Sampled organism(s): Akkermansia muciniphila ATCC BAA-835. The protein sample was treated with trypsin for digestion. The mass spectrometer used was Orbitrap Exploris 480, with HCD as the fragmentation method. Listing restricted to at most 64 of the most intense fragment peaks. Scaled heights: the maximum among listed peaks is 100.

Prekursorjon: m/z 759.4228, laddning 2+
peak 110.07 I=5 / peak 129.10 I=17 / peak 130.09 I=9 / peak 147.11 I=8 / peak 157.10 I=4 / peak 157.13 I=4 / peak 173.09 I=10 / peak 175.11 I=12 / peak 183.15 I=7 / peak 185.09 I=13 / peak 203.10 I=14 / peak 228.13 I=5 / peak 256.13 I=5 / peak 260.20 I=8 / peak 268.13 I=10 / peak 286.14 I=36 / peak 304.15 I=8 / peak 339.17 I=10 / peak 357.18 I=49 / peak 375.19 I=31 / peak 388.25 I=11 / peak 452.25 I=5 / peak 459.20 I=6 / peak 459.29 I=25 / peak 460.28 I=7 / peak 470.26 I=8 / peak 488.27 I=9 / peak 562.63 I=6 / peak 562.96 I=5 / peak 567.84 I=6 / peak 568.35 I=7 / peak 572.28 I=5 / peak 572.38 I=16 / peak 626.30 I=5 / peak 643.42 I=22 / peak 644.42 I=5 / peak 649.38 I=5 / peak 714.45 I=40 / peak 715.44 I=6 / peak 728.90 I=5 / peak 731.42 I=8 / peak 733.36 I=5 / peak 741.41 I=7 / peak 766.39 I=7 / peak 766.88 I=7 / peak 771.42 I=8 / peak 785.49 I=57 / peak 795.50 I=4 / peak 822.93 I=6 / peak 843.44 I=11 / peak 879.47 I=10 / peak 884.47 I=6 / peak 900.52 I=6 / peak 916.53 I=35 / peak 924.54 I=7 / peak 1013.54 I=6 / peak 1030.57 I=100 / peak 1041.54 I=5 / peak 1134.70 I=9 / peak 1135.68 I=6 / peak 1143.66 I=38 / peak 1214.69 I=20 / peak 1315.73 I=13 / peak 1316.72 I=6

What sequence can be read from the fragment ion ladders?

The 2+ precursor ion, m/z 759.4228, has neutral mass 1516.831 Da.

y series | from C-terminus | start H2O + H+ (19.018):
y1 147.11: +128.09 = K
y2 260.20: +113.09 = L/I
y3 388.25: +128.05 = Q
y4 459.29: +71.04 = A
y5 572.38: +113.09 = L/I
y7 714.45: +142.07 = maybe A + A
y8 785.49: +71.04 = A
y9 916.53: +131.04 = M
y10 1030.57: +114.04 = N
y11 1143.66: +113.09 = L/I
y12 1214.69: +71.03 = A
y13 1315.73: +101.04 = T
Last y -> MH+ (whole peptide): 202.11 = maybe T + T

b ions: N-terminus first, starting mass one proton (1.007):
b2 203.10: +202.09 = a gap consistent with A + M, or C + V, or T + T
b3 304.15: +101.05 = T
b4 375.19: +71.04 = A
b5 488.27: +113.08 = L/I
b7 733.36: +245.09 = a gap consistent with M + N

Result: [gap 202.09]TALNMA[gap 142.07]LAQLK, incomplete where a mass is shown. I and L are not distinguished.

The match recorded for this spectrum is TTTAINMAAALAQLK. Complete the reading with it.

- TT: calculated 202.095, observed 202.09
- AA: calculated 142.074, observed 142.07
Peptide mass: 1516.828 Da (calculated).

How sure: 0.99
Annotation: 1030.57 [y10], 785.49 [y8], 357.18 [b4-H2O], 714.45 [y7], 1143.66 [y11], 286.14 [b3-H2O], 916.53 [y9], 375.19 [b4], 459.29 [y4], 1214.69 [y12], 129.10 [y1-H2O], 572.38 [y5], 203.10 [b2], 185.09 [b2-H2O], 1315.73 [y13], 175.11 [a2], 388.25 [y3], 173.09 [int(TA)], 488.27 [b5], 130.09 [y1-NH3], 470.26 [b5-H2O], 147.11 [y1], 260.20 [y2], 304.15 [b3], 1013.54 [y10-NH3], 1041.54 [b11-H2O], 228.13 [int(IN)], 733.36 [b7]